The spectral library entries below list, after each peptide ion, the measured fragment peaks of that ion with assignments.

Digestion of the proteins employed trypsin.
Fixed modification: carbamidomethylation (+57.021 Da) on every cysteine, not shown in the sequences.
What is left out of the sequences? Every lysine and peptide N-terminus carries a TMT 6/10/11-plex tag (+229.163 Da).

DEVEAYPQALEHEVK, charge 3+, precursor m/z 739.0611
pic 110.070 intensité 274 <H immonium>
pic 115.083 intensité 92
pic 120.087 intensité 72
pic 136.046 intensité 80
pic 136.074 intensité 161 <Y immonium>
pic 138.063 intensité 78
pic 152.106 intensité 70
pic 155.049 intensité 84
pic 165.088 intensité 68
pic 169.095 intensité 67
pic 175.115 intensité 66
pic 183.078 intensité 86
pic 188.139 intensité 83
pic 197.127 intensité 93
pic 201.120 intensité 74
pic 202.124 intensité 78
pic 226.119 intensité 67
pic 227.124 intensité 108
pic 228.171 intensité 89
pic 230.172 intensité 278 <tag ion>
pic 244.093 intensité 95
pic 267.106 intensité 75
pic 298.136 intensité 105
pic 328.202 intensité 87
pic 371.245 intensité 108
pic 371.725 intensité 129
pic 374.217 intensité 79
pic 379.186 intensité 115
pic 476.346 intensité 82
pic 487.048 intensité 136
pic 492.284 intensité 140 <y6++>
pic 507.330 intensité 185
pic 510.778 intensité 77
pic 525.258 intensité 89
pic 527.810 intensité 75 <y7++>
pic 547.233 intensité 125
pic 553.354 intensité 70
pic 561.645 intensité 94
pic 567.256 intensité 107
pic 570.857 intensité 87
pic 581.277 intensité 95
pic 585.743 intensité 132
pic 591.841 intensité 69 <y8++>
pic 604.387 intensité 276 <y3>
pic 605.388 intensité 277
pic 606.266 intensité 86
pic 606.833 intensité 112
pic 612.329 intensité 83
pic 617.304 intensité 84
pic 617.798 intensité 68
pic 637.368 intensité 286
pic 638.391 intensité 104
pic 640.354 intensité 65 <y9++>
pic 642.392 intensité 73
pic 648.331 intensité 134
pic 661.341 intensité 71
pic 664.855 intensité 72
pic 680.867 intensité 74
pic 702.356 intensité 201 <b4>
pic 702.373 intensité 79
pic 704.834 intensité 80
pic 707.924 intensité 94
pic 708.898 intensité 75
pic 712.885 intensité 75 <y10-H2O++>
pic 718.392 intensité 999
pic 718.870 intensité 90
pic 727.737 intensité 80
pic 728.337 intensité 68
pic 731.393 intensité 82
pic 731.419 intensité 139
pic 733.383 intensité 94 <p-NH3+++>
pic 740.898 intensité 507
pic 741.446 intensité 254 <y4>
pic 745.376 intensité 78
pic 746.436 intensité 73
pic 766.437 intensité 68
pic 773.385 intensité 488 <b5>
pic 792.399 intensité 101
pic 794.447 intensité 68
pic 795.826 intensité 138
pic 796.387 intensité 83
pic 806.399 intensité 76 <b12++>
pic 807.394 intensité 83
pic 811.467 intensité 153
pic 828.349 intensité 74
pic 833.911 intensité 84
pic 855.515 intensité 78
pic 863.674 intensité 109
pic 870.477 intensité 132 <y5>
pic 875.536 intensité 91
pic 883.799 intensité 90
pic 909.439 intensité 73
pic 936.451 intensité 179 <b6>
pic 943.481 intensité 75
pic 952.744 intensité 87
pic 1029.510 intensité 132
pic 1031.029 intensité 142
pic 1043.599 intensité 68
pic 1065.566 intensité 67
pic 1116.613 intensité 76
P(correct): 99%

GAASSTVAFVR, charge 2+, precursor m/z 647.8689
pic 116.069 intensité 45
pic 120.080 intensité 271 <F immonium>
pic 120.087 intensité 13
pic 133.058 intensité 12
pic 133.095 intensité 33
pic 142.096 intensité 32
pic 149.069 intensité 12
pic 158.092 intensité 179 <y1-NH3>
pic 158.137 intensité 18
pic 159.091 intensité 23
pic 159.130 intensité 17
pic 161.090 intensité 12
pic 171.075 intensité 24
pic 171.112 intensité 13 <internal VA>
pic 173.136 intensité 13
pic 175.072 intensité 14 <internal SS>
pic 175.118 intensité 999 <y1>
pic 176.159 intensité 59
pic 186.152 intensité 13
pic 188.160 intensité 160
pic 189.127 intensité 15
pic 190.094 intensité 14
pic 191.117 intensité 105 <internal AF-CO>
pic 202.121 intensité 13
pic 214.156 intensité 34
pic 219.111 intensité 58 <internal AF>
pic 219.148 intensité 152 <internal FV-CO>
pic 229.166 intensité 15
pic 230.110 intensité 14
pic 230.126 intensité 17
pic 230.170 intensité 442 <tag ion>
pic 232.167 intensité 19
pic 244.147 intensité 15
pic 247.142 intensité 50 <internal FV>
pic 257.160 intensité 78 <y2-NH3>
pic 259.197 intensité 40 <a1>
pic 274.185 intensité 21 <y2>
pic 276.117 intensité 13 <internal SST>
pic 287.197 intensité 48 <b1>
pic 329.140 intensité 13
pic 329.693 intensité 12
pic 334.681 intensité 12
pic 343.685 intensité 13
pic 344.688 intensité 30
pic 358.227 intensité 39 <b2>
pic 380.216 intensité 16
pic 393.218 intensité 51
pic 402.230 intensité 12
pic 404.233 intensité 33 <y3-NH3>
pic 421.252 intensité 27 <y3>
pic 429.239 intensité 13
pic 429.267 intensité 50 <b3>
pic 437.744 intensité 22
pic 443.292 intensité 12
pic 457.247 intensité 13
pic 475.933 intensité 13
pic 493.291 intensité 15
pic 504.721 intensité 13
pic 516.298 intensité 53 <b4>
pic 567.297 intensité 13
pic 580.638 intensité 19
pic 580.650 intensité 16
pic 585.625 intensité 13
pic 591.359 intensité 19 <y5>
pic 592.371 intensité 13
pic 603.323 intensité 32 <b5>
pic 615.358 intensité 13
pic 616.360 intensité 14
pic 625.856 intensité 36
pic 626.354 intensité 50
pic 626.372 intensité 12
pic 628.019 intensité 12
pic 632.864 intensité 28
pic 634.821 intensité 14
pic 636.340 intensité 19
pic 638.864 intensité 90 <p-H2O++>
pic 660.350 intensité 18
pic 676.383 intensité 25 <a6>
pic 686.365 intensité 55 <b6-H2O>
pic 704.378 intensité 178 <b6>
pic 705.401 intensité 15
pic 776.448 intensité 15
pic 779.441 intensité 21 <y7>
pic 803.441 intensité 117 <b7>
pic 805.442 intensité 20
pic 846.480 intensité 33
pic 866.471 intensité 59 <y8>
pic 868.482 intensité 21
pic 874.485 intensité 198 <b8>
pic 877.769 intensité 13
pic 937.512 intensité 62 <y9>
pic 1008.546 intensité 63 <y10>
pic 1021.548 intensité 68 <b9>
pic 1065.458 intensité 16
pic 1065.570 intensité 74
pic 1092.607 intensité 12
pic 1094.577 intensité 19
pic 1120.615 intensité 72 <b10>
pic 1136.604 intensité 205
pic 1137.601 intensité 301
P(correct): 99%

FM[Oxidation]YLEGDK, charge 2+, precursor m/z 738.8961
pic 105.064 intensité 19
pic 124.298 intensité 11
pic 136.074 intensité 39 <Y immonium>
pic 137.080 intensité 10
pic 139.084 intensité 13
pic 155.117 intensité 11
pic 156.080 intensité 13
pic 156.121 intensité 12
pic 157.132 intensité 12
pic 158.130 intensité 14
pic 158.136 intensité 15
pic 159.129 intensité 14
pic 173.152 intensité 10
pic 175.118 intensité 15
pic 175.155 intensité 19
pic 175.161 intensité 11
pic 186.150 intensité 13
pic 188.157 intensité 27
pic 192.122 intensité 10
pic 200.112 intensité 10
pic 229.168 intensité 17
pic 230.170 intensité 67 <tag ion>
pic 231.111 intensité 17
pic 231.169 intensité 19
pic 348.230 intensité 17
pic 349.242 intensité 81 <a1>
pic 376.276 intensité 63 <y1>
pic 377.241 intensité 18 <b1>
pic 460.271 intensité 47 <b2-CH4SO>
pic 525.278 intensité 11
pic 548.319 intensité 69 <y3>
pic 569.328 intensité 53
pic 594.338 intensité 15
pic 595.344 intensité 18
pic 627.402 intensité 18
pic 656.664 intensité 17
pic 659.347 intensité 25 <a3>
pic 661.337 intensité 10
pic 663.859 intensité 13
pic 671.853 intensité 26
pic 677.362 intensité 35 <y4>
pic 677.381 intensité 11
pic 687.328 intensité 12 <b3>
pic 693.372 intensité 17
pic 702.356 intensité 22
pic 706.388 intensité 42
pic 706.894 intensité 999 <p-CH4SO++>
pic 707.424 intensité 14
pic 710.133 intensité 12
pic 715.418 intensité 18
pic 729.884 intensité 11 <p-H2O++>
pic 730.391 intensité 11 <p-NH3++>
pic 731.379 intensité 141
pic 732.917 intensité 11
pic 734.366 intensité 10
pic 736.419 intensité 13 <b4-CH4SO>
pic 740.882 intensité 18
pic 741.041 intensité 12
pic 777.381 intensité 12
pic 790.447 intensité 31 <y5>
pic 792.454 intensité 19
pic 800.415 intensité 21 <b4>
pic 810.414 intensité 10
pic 827.419 intensité 13
pic 855.363 intensité 20
pic 865.464 intensité 51 <b5-CH4SO>
pic 922.482 intensité 10 <b6-CH4SO>
pic 933.506 intensité 11
pic 951.486 intensité 23
pic 952.510 intensité 10
pic 953.520 intensité 37 <y6>
pic 955.527 intensité 10
pic 982.540 intensité 16
pic 986.480 intensité 11 <b6>
pic 994.508 intensité 15
pic 1036.550 intensité 28 <y7-CH4SO>
pic 1037.508 intensité 27 <b7-CH4SO>
pic 1037.538 intensité 19
pic 1038.519 intensité 32 <b7-CH4SO M+1>
pic 1082.533 intensité 12 <y7-H2O>
pic 1101.508 intensité 40 <b7>
pic 1108.625 intensité 11
pic 1140.625 intensité 10
pic 1183.624 intensité 11
pic 1184.574 intensité 13
pic 1233.616 intensité 11
pic 1255.636 intensité 33
pic 1256.666 intensité 10
pic 1256.689 intensité 12
pic 1258.664 intensité 13
pic 1318.654 intensité 13
pic 1319.650 intensité 18
pic 1320.665 intensité 26
pic 1322.656 intensité 10
P(correct): 99%

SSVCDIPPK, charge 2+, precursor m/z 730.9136
pic 101.101 intensité 72
pic 102.056 intensité 42
pic 103.061 intensité 46
pic 119.081 intensité 39
pic 136.074 intensité 34
pic 137.076 intensité 38
pic 138.089 intensité 37
pic 158.094 intensité 33
pic 158.130 intensité 32
pic 161.074 intensité 40
pic 173.084 intensité 39
pic 173.147 intensité 211
pic 175.067 intensité 38
pic 175.118 intensité 192
pic 175.154 intensité 70
pic 176.159 intensité 72
pic 186.115 intensité 48
pic 186.150 intensité 43
pic 187.074 intensité 30
pic 188.159 intensité 142
pic 189.108 intensité 28
pic 198.125 intensité 43
pic 211.084 intensité 48
pic 213.095 intensité 29
pic 216.080 intensité 33
pic 229.107 intensité 43
pic 230.170 intensité 921 <tag ion>
pic 231.114 intensité 34
pic 238.116 intensité 34
pic 241.154 intensité 42
pic 249.189 intensité 37
pic 254.141 intensité 52
pic 256.122 intensité 37
pic 272.102 intensité 35
pic 287.204 intensité 38
pic 289.207 intensité 42 <a1>
pic 375.268 intensité 29
pic 376.275 intensité 51 <y1>
pic 377.284 intensité 31
pic 386.257 intensité 37
pic 397.235 intensité 44
pic 404.232 intensité 103 <b2>
pic 443.185 intensité 28
pic 445.297 intensité 38
pic 473.330 intensité 218 <y2>
pic 474.327 intensité 35
pic 475.303 intensité 47 <a3>
pic 500.251 intensité 40
pic 503.304 intensité 101 <b3>
pic 510.742 intensité 35
pic 553.367 intensité 28
pic 569.377 intensité 80
pic 570.378 intensité 718 <y3>
pic 570.458 intensité 32
pic 571.389 intensité 88
pic 583.375 intensité 33
pic 631.360 intensité 29
pic 644.380 intensité 35
pic 652.354 intensité 30
pic 652.853 intensité 46
pic 663.329 intensité 52 <b4>
pic 664.335 intensité 59
pic 675.797 intensité 41
pic 676.876 intensité 30
pic 677.274 intensité 29
pic 680.361 intensité 32
pic 681.876 intensité 35
pic 682.366 intensité 40
pic 683.466 intensité 408 <y4>
pic 706.388 intensité 39
pic 708.406 intensité 39
pic 713.395 intensité 29
pic 718.908 intensité 35
pic 721.347 intensité 28
pic 721.901 intensité 251 <p-H2O++>
pic 722.887 intensité 82
pic 732.766 intensité 44
pic 732.806 intensité 34
pic 733.417 intensité 29
pic 734.684 intensité 29
pic 778.359 intensité 999 <b5>
pic 799.498 intensité 76
pic 863.447 intensité 106 <a6>
pic 876.433 intensité 33
pic 890.451 intensité 72
pic 891.442 intensité 657 <b6>
pic 891.493 intensité 31
pic 892.465 intensité 40
pic 900.403 intensité 46
pic 958.518 intensité 66 <y6>
pic 1006.503 intensité 31
pic 1057.594 intensité 46 <y7>
pic 1144.631 intensité 49 <y8>
pic 1162.579 intensité 31
pic 1231.655 intensité 42
pic 1268.511 intensité 36
pic 1303.638 intensité 43
pic 1303.689 intensité 28
pic 1304.689 intensité 104
pic 1305.709 intensité 32
P(correct): 99%

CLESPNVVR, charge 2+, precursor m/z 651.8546
pic 112.086 intensité 22 <R-NH3 immonium>
pic 114.129 intensité 27
pic 115.049 intensité 30
pic 115.086 intensité 66
pic 116.070 intensité 99
pic 125.069 intensité 31
pic 133.095 intensité 42
pic 141.104 intensité 28
pic 142.096 intensité 110
pic 152.068 intensité 32
pic 156.080 intensité 23
pic 156.119 intensité 22
pic 157.107 intensité 83 <y1-H2O>
pic 157.132 intensité 23
pic 158.091 intensité 195 <y1-NH3>
pic 158.130 intensité 22
pic 159.133 intensité 34
pic 167.084 intensité 98
pic 170.101 intensité 27
pic 171.149 intensité 56 <internal VV-CO>
pic 173.149 intensité 61
pic 175.118 intensité 999 <y1>
pic 175.157 intensité 29
pic 176.159 intensité 74
pic 184.108 intensité 61 <internal PN-CO>
pic 185.091 intensité 39 <internal SP>
pic 186.123 intensité 28 <internal NV-CO>
pic 186.152 intensité 25
pic 188.159 intensité 187
pic 199.143 intensité 30 <internal VV>
pic 212.103 intensité 287 <internal PN>
pic 213.141 intensité 23
pic 214.118 intensité 29 <internal NV>
pic 215.136 intensité 29
pic 217.079 intensité 21
pic 230.170 intensité 400 <tag ion>
pic 246.128 intensité 51
pic 248.179 intensité 59
pic 257.163 intensité 26 <y2-NH3>
pic 258.163 intensité 33
pic 274.184 intensité 31 <y2>
pic 283.174 intensité 24
pic 362.205 intensité 108 <a1>
pic 390.200 intensité 162 <b1>
pic 391.211 intensité 29
pic 398.197 intensité 28
pic 410.248 intensité 23
pic 465.729 intensité 58
pic 471.272 intensité 34
pic 471.312 intensité 29
pic 475.202 intensité 22
pic 475.288 intensité 46 <a2>
pic 503.284 intensité 53 <b2>
pic 515.281 intensité 28
pic 550.297 intensité 27
pic 567.324 intensité 42 <y5-NH3>
pic 579.301 intensité 67
pic 584.348 intensité 111 <y5>
pic 604.331 intensité 33 <a3>
pic 606.347 intensité 47
pic 606.693 intensité 22
pic 623.312 intensité 22
pic 629.851 intensité 33
pic 630.840 intensité 51
pic 632.325 intensité 262 <b3>
pic 636.851 intensité 41
pic 642.851 intensité 82 <p-H2O++>
pic 642.867 intensité 24
pic 643.346 intensité 162 <p-NH3++>
pic 643.386 intensité 22
pic 653.656 intensité 23
pic 671.383 intensité 193 <y6>
pic 682.547 intensité 27
pic 701.348 intensité 99 <b4-H2O>
pic 702.395 intensité 21
pic 719.358 intensité 361 <b4>
pic 800.428 intensité 138 <y7>
pic 834.429 intensité 24
pic 888.487 intensité 27
pic 902.454 intensité 35 <a6>
pic 913.508 intensité 225 <y8>
pic 929.453 intensité 33
pic 930.454 intensité 232 <b6>
pic 933.459 intensité 21
pic 946.505 intensité 28
pic 947.516 intensité 30
pic 1001.533 intensité 83 <a7>
pic 1017.549 intensité 21
pic 1029.521 intensité 85 <b7>
pic 1073.536 intensité 102
pic 1075.580 intensité 23
pic 1127.538 intensité 22
pic 1128.542 intensité 27
pic 1128.595 intensité 65 <b8>
pic 1144.576 intensité 99
pic 1145.582 intensité 334
pic 1146.543 intensité 39
pic 1146.583 intensité 336
pic 1149.546 intensité 27
pic 1150.579 intensité 29
P(correct): 99%